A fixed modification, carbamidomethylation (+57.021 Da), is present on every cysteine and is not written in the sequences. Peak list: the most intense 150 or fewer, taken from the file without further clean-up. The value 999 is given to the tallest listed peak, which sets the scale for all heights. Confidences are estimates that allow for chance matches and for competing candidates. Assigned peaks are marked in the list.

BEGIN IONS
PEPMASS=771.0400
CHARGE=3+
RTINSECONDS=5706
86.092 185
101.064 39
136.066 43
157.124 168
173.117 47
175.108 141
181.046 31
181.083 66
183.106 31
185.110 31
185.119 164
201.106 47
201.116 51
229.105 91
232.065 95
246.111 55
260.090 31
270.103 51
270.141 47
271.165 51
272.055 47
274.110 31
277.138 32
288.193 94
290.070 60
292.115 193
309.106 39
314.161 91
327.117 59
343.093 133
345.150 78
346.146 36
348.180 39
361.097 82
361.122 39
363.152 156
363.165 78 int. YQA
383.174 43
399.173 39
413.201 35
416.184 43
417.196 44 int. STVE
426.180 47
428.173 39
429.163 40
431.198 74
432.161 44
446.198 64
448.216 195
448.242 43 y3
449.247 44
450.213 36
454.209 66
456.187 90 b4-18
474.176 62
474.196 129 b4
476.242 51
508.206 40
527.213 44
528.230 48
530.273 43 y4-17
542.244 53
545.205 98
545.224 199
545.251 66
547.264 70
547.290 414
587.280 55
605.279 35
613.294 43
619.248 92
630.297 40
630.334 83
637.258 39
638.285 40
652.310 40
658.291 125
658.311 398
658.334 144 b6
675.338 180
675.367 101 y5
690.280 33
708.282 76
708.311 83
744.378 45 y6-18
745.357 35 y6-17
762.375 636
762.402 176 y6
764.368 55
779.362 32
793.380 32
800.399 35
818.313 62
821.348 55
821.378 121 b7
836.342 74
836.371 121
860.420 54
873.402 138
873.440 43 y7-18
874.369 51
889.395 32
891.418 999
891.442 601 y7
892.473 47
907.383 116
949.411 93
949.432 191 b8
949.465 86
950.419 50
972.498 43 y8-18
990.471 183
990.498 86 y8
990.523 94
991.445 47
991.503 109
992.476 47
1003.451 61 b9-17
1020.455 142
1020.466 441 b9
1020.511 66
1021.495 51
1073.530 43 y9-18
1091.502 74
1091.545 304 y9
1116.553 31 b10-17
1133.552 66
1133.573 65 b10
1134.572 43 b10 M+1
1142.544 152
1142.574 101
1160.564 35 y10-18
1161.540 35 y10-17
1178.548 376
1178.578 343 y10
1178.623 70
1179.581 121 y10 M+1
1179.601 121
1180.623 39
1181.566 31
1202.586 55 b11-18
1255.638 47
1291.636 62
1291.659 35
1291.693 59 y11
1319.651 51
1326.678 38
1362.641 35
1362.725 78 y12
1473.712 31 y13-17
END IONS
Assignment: AIECAIYQAISTVESQVCLR
How sure: 0.99
Modified residues: only the fixed ones
Calculated monoisotopic mass: 2310.1348 Da
Matched intensity: 26%
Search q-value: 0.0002
Protein's organism: Helicobacter pylori
Neutral mass: 2310.098 Da

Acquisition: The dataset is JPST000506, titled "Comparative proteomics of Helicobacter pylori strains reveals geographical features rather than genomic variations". Sample conditions: organism: Helicobacter pylori. Protein digestion was performed with trypsin.